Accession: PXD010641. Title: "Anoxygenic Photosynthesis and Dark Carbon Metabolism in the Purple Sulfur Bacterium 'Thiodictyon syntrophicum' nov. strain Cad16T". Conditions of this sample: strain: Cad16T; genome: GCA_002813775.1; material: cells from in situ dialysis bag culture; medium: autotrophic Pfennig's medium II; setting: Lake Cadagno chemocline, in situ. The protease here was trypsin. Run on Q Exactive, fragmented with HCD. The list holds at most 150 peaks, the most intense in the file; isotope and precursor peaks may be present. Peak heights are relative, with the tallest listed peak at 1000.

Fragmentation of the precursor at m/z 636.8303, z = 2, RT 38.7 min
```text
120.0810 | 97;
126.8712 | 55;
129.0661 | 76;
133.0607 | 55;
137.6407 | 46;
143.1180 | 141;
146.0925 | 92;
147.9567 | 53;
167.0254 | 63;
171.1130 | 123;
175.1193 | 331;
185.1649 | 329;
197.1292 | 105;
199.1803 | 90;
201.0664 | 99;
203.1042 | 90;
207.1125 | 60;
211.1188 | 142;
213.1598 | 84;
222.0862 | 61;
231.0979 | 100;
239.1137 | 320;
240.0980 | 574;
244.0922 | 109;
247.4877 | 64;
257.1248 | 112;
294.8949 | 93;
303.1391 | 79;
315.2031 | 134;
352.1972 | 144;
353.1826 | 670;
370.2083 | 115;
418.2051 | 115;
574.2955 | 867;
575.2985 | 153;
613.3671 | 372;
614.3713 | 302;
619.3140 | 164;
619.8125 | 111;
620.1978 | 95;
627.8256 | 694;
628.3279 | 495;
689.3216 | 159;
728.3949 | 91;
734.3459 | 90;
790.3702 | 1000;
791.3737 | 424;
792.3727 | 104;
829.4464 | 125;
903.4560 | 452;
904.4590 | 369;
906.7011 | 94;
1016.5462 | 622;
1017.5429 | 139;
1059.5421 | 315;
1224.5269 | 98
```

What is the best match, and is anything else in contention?
QQLITDGVAGDR
Match confidence: confident, 99%

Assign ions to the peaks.
internal AG 129.0661; internal VA-CO 143.1180; internal VA 171.1130; y1+ 175.1193; b2-H2O+ 239.1137; b2-NH3+ 240.0980; internal AGD 244.0922; b2+ 257.1248; b3-H2O+ 352.1972; b3-NH3+ 353.1826; b3+ 370.2083; y4+ 418.2051; y6+ 574.2955; y6+ isotope 575.2985; precursor-H2O++ 627.8256; precursor-H2O++ isotope 628.3279; y7+ 689.3216; y8+ 790.3702; y8+ isotope 791.3737; y8+ 2nd isotope 792.3727; y9+ 903.4560; y9+ isotope 904.4590; y10+ 1016.5462; y10+ isotope 1017.5429